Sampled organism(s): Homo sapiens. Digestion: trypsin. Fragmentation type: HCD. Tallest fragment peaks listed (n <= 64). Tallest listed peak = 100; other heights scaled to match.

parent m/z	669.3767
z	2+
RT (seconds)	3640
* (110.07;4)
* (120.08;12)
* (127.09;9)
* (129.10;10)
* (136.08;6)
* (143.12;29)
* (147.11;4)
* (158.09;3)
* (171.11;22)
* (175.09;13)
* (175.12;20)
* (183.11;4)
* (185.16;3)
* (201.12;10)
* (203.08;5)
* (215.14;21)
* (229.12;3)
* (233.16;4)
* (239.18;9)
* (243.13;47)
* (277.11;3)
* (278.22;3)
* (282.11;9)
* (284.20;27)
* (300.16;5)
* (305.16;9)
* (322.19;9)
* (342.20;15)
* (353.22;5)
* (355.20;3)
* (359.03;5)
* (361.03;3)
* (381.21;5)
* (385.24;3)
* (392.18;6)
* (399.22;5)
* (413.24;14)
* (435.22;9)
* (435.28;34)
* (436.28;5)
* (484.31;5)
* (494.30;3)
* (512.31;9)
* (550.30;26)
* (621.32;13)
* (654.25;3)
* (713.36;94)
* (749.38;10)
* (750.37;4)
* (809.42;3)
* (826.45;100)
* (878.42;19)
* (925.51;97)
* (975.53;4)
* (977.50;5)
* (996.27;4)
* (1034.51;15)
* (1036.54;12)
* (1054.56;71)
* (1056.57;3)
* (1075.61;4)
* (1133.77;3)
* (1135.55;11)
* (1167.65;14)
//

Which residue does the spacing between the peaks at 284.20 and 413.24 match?
The residue mass of glutamate (E) is 129.04, which matches the gap of 129.04.

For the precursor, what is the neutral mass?
1336.739 Da, calculated as (m/z − 1.00728) × 2.

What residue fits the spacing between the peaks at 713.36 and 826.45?
The gap amounts to 113.09; the matching residue is leucine or isoleucine (L/I) at residue mass 113.08.

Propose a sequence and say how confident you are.
#1 GLLEVLYDIFR 0.99

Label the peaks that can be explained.
175.12: y1 | 322.19: y2 | 550.30: y4 | 713.36: y5 | 826.45: y6 | 925.51: y7 | 1054.56: y8 | 1167.65: y9 | 171.11: b2 | 284.20: b3 | 413.24: b4 | 512.31: b5 | 158.09: y1-17 | 305.16: y2-17 | 809.42: y6-17 | 494.30: b5-18 | 143.12: a2 | 385.24: a4 | 484.31: a5 | 201.12: internal-EV-28 | 215.14: internal-LE-28 | 229.12: internal-EV | 243.13: internal-LE | 342.20: internal-LEV | 392.18: internal-LYD | 120.08: immonium F | 136.08: immonium Y

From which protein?
Rapamycin-insensitive companion of mTOR (RICTOR, Q6R327), residues 326 to 336.

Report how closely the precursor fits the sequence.
Calculated m/z: 669.3768; error: -0.2 ppm.